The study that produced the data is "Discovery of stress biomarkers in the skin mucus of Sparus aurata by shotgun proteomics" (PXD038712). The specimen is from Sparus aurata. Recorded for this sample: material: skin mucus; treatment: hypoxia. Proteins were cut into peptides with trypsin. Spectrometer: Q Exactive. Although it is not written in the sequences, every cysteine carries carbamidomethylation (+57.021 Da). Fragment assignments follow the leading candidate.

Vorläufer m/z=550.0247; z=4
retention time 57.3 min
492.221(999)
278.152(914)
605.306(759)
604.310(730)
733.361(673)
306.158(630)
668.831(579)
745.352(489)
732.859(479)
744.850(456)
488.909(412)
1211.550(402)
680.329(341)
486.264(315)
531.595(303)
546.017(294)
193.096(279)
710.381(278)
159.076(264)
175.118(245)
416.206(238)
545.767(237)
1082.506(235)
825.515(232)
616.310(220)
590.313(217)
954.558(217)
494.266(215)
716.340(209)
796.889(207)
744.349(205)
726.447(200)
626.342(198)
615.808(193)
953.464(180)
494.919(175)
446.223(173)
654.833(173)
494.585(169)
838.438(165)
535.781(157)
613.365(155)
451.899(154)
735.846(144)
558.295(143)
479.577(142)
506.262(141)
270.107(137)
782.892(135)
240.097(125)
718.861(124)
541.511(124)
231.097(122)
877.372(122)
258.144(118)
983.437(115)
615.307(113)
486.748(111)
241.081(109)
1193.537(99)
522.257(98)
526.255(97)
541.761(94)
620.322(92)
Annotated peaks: y4 (492.221) | y5 (605.306) | b10 2+ (604.310) | y6 (733.361) | y2 (306.158) | b11 2+ (668.831) | b12 2+ (732.859) | b12 3+ (488.909) | b4 (486.264) | b13 3+ (531.595) | p-NH3 4+ M+1 (546.017) | y1 (175.118) | p-NH3 4+ (545.767) | y6-NH3 (716.340) | b13 2+ (796.889) | b6 (744.349) | b11 3+ (446.223) | b9 2+ (535.781) | b5 (615.307)
Likeliest peptide: RTLDEEARVHEQQLGEMR
Certainty: very strong
Competing matches: n/a
Monoisotopic mass: 2196.0706 Da
Bond coverage: 11 of 17
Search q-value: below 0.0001
From protein: Myosin-9 (MYH9, A0A671YF00)
Position in protein: 1186-1203